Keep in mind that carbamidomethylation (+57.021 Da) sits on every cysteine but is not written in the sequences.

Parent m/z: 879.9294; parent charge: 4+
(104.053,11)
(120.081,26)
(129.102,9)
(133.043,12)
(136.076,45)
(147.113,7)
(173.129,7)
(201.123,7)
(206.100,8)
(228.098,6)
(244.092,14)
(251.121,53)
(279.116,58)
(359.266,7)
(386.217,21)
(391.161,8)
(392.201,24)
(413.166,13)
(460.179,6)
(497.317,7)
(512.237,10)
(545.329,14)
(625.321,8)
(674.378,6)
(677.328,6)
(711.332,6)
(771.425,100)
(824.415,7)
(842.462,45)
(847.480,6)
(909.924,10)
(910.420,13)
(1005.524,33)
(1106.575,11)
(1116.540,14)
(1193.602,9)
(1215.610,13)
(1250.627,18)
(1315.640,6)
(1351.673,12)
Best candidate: MFIIDKVD[-18.0106]GDVCSLNEFSITGSTYAPEGEVLK, 40% / MFIIDKVDGD[-18.0106]VCSLNEFSITGSTYAPEGEVLK, 40% / MFIID[-18.0106]KVDGDVCSLNEFSITGSTYAPEGEVLK, 10%
Taxon: Mus musculus
Identified fragments (best match): 104.05 immonium M, 120.08 immonium F, 129.10 y1-H2O, 133.04 immonium C(cam), 136.08 immonium Y, 147.11 y1, 173.13 internal-SL-CO, 201.12 internal-SL, 244.09 internal-NE, 251.12 a2, 279.12 b2, 359.27 y3, 386.22 y7²⁺, 391.16 internal-NEF, 392.20 b3, 413.17 internal-PEGE, 512.24 internal-PEGEV, 545.33 y5, 625.32 internal-PEGEVL, 674.38 y6, 771.43 y7, 842.46 y8, 847.48 b7, 909.92 b16²⁺, 910.42 b16²⁺ M+1, 1005.52 y9, 1106.58 y10, 1116.54 b10, 1193.60 y11, 1215.61 b11, 1250.63 y12, 1351.67 y13

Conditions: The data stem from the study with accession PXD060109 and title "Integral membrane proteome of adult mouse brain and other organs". Sample species: Mus musculus. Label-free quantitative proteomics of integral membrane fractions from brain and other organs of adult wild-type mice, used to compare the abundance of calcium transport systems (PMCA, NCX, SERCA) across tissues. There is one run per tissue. Sample conditions: genotype: wild type; material: skeletal muscle; extract: integral membrane fraction (carbonate-extracted); time: adult. The peptides result from digestion with trypsin.